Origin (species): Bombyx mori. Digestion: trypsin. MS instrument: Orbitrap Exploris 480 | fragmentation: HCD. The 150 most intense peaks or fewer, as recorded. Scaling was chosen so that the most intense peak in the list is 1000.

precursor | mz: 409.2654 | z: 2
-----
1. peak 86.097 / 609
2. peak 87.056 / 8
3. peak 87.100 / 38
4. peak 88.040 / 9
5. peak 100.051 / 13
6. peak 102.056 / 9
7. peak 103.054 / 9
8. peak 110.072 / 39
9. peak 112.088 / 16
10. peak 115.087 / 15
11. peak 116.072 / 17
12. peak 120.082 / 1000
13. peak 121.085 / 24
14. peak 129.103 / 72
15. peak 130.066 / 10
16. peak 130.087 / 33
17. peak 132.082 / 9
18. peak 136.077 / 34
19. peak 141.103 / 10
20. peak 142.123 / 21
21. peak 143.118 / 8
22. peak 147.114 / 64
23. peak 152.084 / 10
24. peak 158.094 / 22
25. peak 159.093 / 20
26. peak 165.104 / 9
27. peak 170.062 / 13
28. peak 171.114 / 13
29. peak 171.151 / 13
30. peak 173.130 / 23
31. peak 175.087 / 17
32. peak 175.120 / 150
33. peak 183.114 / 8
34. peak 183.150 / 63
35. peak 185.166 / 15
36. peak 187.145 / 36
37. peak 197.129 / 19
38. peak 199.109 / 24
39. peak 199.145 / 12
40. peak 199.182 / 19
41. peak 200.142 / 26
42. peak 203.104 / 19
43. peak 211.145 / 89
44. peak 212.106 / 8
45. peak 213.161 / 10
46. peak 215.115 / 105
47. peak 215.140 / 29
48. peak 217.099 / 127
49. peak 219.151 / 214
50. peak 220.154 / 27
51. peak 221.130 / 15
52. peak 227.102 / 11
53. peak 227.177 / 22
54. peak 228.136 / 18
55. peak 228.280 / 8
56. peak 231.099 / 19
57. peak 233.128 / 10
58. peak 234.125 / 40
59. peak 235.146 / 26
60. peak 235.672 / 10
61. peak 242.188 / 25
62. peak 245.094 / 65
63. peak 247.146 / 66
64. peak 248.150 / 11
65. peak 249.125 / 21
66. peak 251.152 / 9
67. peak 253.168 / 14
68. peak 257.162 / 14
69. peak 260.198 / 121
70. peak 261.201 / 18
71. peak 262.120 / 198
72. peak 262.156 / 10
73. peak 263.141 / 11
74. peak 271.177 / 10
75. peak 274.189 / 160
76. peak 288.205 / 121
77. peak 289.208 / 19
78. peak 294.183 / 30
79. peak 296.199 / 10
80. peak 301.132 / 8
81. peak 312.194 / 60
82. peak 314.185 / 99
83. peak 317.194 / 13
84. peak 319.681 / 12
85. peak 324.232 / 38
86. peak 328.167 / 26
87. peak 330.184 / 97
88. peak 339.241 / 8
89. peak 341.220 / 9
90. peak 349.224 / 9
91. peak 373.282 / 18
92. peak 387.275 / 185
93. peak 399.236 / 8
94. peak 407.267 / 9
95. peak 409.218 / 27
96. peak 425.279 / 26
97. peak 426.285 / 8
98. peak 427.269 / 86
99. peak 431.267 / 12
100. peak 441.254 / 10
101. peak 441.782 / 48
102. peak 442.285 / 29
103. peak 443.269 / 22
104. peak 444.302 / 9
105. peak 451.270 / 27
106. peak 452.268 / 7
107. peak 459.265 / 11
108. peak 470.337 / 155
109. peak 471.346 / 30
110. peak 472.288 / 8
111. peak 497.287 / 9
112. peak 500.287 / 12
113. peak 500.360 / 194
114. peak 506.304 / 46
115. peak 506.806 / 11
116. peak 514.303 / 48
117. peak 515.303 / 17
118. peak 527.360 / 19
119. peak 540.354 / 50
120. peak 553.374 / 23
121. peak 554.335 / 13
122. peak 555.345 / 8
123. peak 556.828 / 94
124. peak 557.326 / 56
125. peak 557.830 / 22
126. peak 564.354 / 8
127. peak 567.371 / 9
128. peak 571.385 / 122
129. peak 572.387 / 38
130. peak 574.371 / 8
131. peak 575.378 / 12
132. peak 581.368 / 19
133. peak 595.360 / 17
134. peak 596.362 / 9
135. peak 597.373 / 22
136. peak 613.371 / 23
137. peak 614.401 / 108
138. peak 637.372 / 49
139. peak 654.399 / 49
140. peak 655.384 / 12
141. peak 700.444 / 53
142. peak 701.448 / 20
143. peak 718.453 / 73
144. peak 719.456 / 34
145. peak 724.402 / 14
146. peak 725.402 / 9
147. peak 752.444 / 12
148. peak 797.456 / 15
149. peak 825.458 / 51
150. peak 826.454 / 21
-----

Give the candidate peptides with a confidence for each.
- VFTPILK: 0.99

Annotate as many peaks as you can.
120.082 (imm(F)); 86.097 (imm(L/I)); 219.151 (a2); 470.337 (y4); 571.385 (y5); 260.198 (y2); 330.184 (b3-H2O); 211.145 (int. PI); 718.453 (y6); 129.103 (y1-H2O); 247.146 (b2); 147.114 (y1); 183.150 (int. PI-CO); 312.194 (int. TPI); 700.444 (y6-H2O); 87.100 (imm(L/I) iso1); 572.387 (y5 iso1); 324.232 (int. PIL); 719.456 (y6 iso1); 130.087 (y1-NH3); 294.183 (int. TPI-H2O); 220.154 (a2 iso1); 425.279 (int. TPIL); 242.188 (y2-H2O); 121.085 (imm(F) iso1); 199.109 (int. TP); 553.374 (y5-H2O); 227.177 (int. IL); 249.125 (int. FT); 701.448 (y6-H2O iso1); 199.182 (int. IL-CO); 261.201 (y2 iso1); 373.282 (y3); 221.130 (int. FT-CO); 171.114 (int. TP-CO); 248.150 (b2 iso1); 459.265 (int. FTPI); 235.672 (y4 2+); 426.285 (int. TPIL iso1)

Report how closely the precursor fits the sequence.
The calculated m/z is 409.2627, so the error is +6.5 ppm.

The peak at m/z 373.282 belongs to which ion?
The annotation at m/z 373.282 is y3, which stands for the last 3 residues (ILK), charge 1+.